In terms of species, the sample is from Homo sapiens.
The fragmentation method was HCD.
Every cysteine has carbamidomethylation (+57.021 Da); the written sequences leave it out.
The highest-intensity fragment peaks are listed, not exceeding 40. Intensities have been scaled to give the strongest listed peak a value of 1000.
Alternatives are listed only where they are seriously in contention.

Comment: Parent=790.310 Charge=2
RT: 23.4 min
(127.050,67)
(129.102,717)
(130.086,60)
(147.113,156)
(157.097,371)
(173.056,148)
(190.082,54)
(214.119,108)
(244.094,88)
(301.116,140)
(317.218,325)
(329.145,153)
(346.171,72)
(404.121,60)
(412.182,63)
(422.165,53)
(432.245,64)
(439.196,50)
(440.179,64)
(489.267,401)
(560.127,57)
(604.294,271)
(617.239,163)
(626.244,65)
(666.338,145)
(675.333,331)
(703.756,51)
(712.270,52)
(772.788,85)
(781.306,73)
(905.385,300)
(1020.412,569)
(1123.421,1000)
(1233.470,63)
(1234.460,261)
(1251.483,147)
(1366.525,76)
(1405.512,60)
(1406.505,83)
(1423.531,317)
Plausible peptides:
1. VGDQCDDDADGDGIK - 99%
Monoisotopic mass: 1578.6104 Da
Matched intensity: 63%
Backbone bonds with an ion: 9 of 14
Protein: Thrombospondin-3 (THBS3, P49746)
Position in protein: 499-513
Protein's organism: Homo sapiens
Residues whose order the peaks leave open: V1-G2, D3-C5, G13-I14
Assignments:
m/z 129.10: a2
m/z 130.09: y1-NH3
m/z 147.11: y1
m/z 157.10: b2
m/z 173.06: internal GD
m/z 244.09: internal DQ
m/z 301.12: internal GDQ
m/z 317.22: y3
m/z 404.12: internal DQC
m/z 432.25: y4
m/z 489.27: y5
m/z 604.29: y6
m/z 675.33: y7
m/z 703.76: y13-NH3(2+)
m/z 712.27: y13(2+)
m/z 781.31: precursor-H2O(2+)
m/z 905.39: y9
m/z 1020.41: y10
m/z 1405.51: y13-H2O
m/z 1406.51: y13-NH3
m/z 1423.53: y13